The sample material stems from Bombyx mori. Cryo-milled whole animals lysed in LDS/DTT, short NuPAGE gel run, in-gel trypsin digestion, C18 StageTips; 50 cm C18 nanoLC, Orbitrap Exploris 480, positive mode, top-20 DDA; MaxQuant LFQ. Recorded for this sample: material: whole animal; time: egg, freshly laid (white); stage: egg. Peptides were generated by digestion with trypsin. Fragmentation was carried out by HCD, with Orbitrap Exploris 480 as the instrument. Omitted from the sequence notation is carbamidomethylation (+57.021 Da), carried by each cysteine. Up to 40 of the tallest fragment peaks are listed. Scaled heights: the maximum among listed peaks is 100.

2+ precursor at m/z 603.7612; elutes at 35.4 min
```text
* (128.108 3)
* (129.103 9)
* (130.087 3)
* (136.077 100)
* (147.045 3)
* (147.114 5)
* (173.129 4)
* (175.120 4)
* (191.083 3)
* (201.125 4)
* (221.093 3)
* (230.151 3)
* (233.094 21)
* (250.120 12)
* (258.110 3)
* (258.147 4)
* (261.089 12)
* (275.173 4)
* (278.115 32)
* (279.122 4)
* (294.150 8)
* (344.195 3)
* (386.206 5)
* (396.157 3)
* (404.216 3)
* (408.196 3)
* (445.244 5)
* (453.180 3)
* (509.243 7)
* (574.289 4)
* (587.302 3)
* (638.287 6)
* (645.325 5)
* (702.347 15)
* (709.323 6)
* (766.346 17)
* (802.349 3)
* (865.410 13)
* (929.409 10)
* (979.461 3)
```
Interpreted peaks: 147.114 [y1 +K] | 294.150 [y2 +M[Oxidation]] | 408.196 [y3 +N] | 509.243 [y4 +T] | 638.287 [y5 +E] | 709.323 [y6 +A] | 766.346 [y7 +G] | 929.409 [y8 +Y] | 278.115 [b2 +YN] | 129.103 [y1-H2O] | 130.087 [y1-NH3] | 230.151 [y2-CH4SO] | 344.195 [y3-CH4SO] | 445.244 [y4-CH4SO] | 574.289 [y5-CH4SO] | 645.325 [y6-CH4SO] | 702.347 [y7-CH4SO] | 865.410 [y8-CH4SO] | 979.461 [y9-CH4SO] | 261.089 [b2-NH3] | 250.120 [a2] | 221.093 [internal-YG] | 258.110 [internal-GAE] | 136.077 [imm. Y]
Best hit: YNYGAETNM[Oxidation]K
P(correct): 99%
Chemical formula: C51H75N13O19S
Precursor error: +4.6 ppm
Intensity explained: 79%
Bond coverage: 8 of 9
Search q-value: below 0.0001
Protein: Egg-specific protein (693022, Q17219)
Taxon: Bombyx mori